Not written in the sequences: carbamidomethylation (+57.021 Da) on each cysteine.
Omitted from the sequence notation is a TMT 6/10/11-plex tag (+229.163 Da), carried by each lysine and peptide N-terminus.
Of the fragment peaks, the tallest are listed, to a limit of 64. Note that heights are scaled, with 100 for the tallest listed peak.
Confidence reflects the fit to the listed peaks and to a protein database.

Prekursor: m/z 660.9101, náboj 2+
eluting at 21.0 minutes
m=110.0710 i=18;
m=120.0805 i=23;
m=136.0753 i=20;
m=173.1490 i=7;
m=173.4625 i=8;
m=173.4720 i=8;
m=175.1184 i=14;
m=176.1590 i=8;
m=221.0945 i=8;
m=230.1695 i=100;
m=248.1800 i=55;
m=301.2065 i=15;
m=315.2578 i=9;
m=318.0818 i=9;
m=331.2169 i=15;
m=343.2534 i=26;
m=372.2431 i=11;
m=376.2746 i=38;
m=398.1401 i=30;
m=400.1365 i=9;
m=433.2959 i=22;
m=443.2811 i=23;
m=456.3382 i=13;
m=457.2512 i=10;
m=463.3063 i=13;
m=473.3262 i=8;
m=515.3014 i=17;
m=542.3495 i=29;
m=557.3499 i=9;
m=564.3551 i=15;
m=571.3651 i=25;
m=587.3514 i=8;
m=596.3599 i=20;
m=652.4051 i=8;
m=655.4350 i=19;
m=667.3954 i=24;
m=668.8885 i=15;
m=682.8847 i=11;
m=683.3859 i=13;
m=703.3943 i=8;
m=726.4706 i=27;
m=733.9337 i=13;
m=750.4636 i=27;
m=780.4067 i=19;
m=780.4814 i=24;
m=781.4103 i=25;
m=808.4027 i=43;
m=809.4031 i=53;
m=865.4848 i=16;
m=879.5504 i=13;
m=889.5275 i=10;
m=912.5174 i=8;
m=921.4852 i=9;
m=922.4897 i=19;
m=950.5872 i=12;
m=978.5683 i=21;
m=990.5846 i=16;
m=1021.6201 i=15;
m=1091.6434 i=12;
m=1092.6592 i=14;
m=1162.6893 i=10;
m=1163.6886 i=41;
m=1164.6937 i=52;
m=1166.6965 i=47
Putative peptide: LIN(+0.98)SVTSK
Estimated confidence: very strong, 99%
Modified residues: deamidation on N3; Elemental formula: C53[13C]8H107N11[15N]2O18; Calculated monoisotopic mass: 1319.8066 Da; Error: -0.7 ppm; Share of listed intensity explained: 24%; Backbone bonds with an ion: 6 of 7; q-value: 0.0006; Protein's organism: Chaetomium thermophilum; Order not fixed by the main ion series: S4-V5
Peak identities:
  230.17 whole tag
  376.27 y1+
  750.46 y5+
  343.25 b1+
  571.37 b3+
  978.57 y7+
  865.48 y6+
  564.36 y3+
  463.31 y2+
  456.34 b2+
  315.26 a1+
  652.41 prec-NH3++

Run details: Organism: Thermochaetoides thermophila. The digesting enzyme was trypsin. The peptide ions were fragmented by HCD; the mass spectrometer was Q Exactive Plus.